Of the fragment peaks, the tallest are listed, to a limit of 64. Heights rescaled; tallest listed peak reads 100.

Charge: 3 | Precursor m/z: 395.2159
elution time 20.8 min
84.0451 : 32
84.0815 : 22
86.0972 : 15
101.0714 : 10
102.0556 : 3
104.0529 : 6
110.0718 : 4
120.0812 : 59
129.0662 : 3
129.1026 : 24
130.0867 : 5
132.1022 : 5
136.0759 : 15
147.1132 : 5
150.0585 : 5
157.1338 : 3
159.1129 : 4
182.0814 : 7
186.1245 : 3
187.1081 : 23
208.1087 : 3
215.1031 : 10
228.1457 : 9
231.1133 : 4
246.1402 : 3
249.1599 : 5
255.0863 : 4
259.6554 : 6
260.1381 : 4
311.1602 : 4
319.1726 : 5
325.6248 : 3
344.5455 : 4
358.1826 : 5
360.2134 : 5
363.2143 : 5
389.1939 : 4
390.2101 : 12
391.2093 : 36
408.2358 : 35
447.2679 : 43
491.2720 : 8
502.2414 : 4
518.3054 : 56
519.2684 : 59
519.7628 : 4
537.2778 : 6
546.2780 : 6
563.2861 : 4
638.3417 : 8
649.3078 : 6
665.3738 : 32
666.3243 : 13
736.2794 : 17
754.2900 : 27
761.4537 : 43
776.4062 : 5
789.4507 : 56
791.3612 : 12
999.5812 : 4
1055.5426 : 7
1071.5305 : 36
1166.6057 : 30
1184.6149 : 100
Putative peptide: RAYQFAGRSK, 0.99
Chemical formula: C52H82N18O14
Calculated monoisotopic mass: 1182.6258 Da
Mass error: +0.1 ppm
Intensity explained: 44%
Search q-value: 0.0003
Source protein: ER membrane protein complex subunit 2 (EMC2, Q15006)
Taxon: Homo sapiens
Observed mass: 1182.626 Da
Fragment matches: [(147.1132, "y1"), (447.2679, "y4"), (518.3054, "y5"), (259.6554, "y5(2+)"), (665.3738, "y6"), (228.1457, "b2"), (391.2093, "b3"), (519.2684, "b4"), (260.1381, "b4(2+)"), (129.1026, "y1-H2O"), (130.0867, "y1-NH3"), (776.4062, "y7-NH3"), (502.2414, "b4-NH3"), (649.3078, "b5-NH3"), (363.2143, "a3"), (491.2720, "a4"), (84.0451, "imm Q-NH3"), (84.0815, "imm K-NH3"), (101.0714, "imm Q"), (120.0812, "imm F"), (136.0759, "imm Y")]

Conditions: The sample was obtained from Homo sapiens. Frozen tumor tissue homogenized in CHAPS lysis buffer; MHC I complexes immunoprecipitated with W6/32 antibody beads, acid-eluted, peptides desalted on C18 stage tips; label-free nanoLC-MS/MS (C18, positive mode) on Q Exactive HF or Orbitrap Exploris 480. Sample details: material: lung tumor tissue; clinical group: non-small cell lung carcinoma; extract: MHC class I immunoprecipitation (W6/32), eluted peptides. Proteolytic digestion was not part of the sample preparation.